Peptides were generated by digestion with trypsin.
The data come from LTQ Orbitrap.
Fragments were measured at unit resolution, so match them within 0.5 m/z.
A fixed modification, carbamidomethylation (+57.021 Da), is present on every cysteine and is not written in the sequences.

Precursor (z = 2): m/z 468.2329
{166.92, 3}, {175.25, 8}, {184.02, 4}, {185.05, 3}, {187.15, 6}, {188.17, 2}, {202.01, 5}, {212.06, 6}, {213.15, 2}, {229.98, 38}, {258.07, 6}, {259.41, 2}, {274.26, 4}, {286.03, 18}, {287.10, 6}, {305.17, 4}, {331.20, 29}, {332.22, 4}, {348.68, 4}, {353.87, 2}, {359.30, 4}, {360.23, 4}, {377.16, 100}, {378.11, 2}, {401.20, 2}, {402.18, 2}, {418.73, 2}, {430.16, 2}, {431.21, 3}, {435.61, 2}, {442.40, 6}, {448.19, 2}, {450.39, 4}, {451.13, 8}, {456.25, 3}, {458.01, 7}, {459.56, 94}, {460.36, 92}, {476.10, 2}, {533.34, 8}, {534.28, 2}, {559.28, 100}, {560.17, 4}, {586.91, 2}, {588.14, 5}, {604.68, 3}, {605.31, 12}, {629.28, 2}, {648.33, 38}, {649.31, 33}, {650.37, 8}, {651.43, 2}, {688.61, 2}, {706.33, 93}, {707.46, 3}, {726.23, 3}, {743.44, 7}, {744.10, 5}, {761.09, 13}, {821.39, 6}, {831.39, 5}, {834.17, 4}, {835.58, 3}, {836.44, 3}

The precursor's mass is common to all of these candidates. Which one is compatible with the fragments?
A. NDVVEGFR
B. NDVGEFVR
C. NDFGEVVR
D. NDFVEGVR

D

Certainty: 99%
Matched peaks: [(175.25, "y1"), (202.01, "a2"), (212.06, "b2-18"), (229.98, "b2"), (274.26, "y2"), (331.20, "y3"), (360.23, "b3-17"), (377.16, "b3"), (378.11, "b3 isotope"), (459.56, "prec-18^2+"), (476.10, "b4"), (559.28, "y5"), (560.17, "y5 isotope"), (588.14, "b5-17"), (605.31, "b5"), (706.33, "y6"), (707.46, "y6 isotope"), (743.44, "b7-18"), (761.09, "b7"), (821.39, "y7")]